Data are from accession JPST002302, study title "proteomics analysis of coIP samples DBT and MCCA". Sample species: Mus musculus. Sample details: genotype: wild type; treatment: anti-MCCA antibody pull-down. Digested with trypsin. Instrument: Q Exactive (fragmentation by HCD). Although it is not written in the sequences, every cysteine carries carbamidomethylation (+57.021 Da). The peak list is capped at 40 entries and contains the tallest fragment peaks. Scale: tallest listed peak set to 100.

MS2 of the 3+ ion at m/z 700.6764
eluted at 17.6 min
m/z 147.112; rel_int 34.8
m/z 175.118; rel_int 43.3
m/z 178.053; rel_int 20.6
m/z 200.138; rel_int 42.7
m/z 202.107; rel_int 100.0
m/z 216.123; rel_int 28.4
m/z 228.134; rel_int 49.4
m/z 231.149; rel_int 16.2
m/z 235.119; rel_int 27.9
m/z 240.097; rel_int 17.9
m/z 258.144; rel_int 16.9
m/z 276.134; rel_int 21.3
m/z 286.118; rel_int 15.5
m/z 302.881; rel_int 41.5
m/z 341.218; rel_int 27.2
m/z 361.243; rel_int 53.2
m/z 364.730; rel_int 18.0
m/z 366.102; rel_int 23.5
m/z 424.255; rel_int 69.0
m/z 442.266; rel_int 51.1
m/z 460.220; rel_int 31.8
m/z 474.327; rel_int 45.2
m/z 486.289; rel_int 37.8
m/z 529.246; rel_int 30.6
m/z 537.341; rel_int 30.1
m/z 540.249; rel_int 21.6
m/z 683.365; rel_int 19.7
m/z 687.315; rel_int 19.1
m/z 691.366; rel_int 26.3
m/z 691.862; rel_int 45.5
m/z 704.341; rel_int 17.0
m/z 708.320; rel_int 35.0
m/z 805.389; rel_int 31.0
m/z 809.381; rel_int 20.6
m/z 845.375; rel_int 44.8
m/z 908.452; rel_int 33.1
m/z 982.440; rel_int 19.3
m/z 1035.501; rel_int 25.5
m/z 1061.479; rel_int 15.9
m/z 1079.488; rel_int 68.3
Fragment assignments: y1 at 147.112 | y5 at 708.320 | y6 at 845.375 | y7 at 982.440 | y8 at 1079.488 | y8^2 at 540.249 | b6 at 809.381 | b7 at 908.452 | y2-H2O at 258.144 | y3-H2O at 460.220 | y8-H2O at 1061.479
Best hit: KFFQEEVIPHHTEW(ox)EK 40%
Neutral mass: 2099.007 Da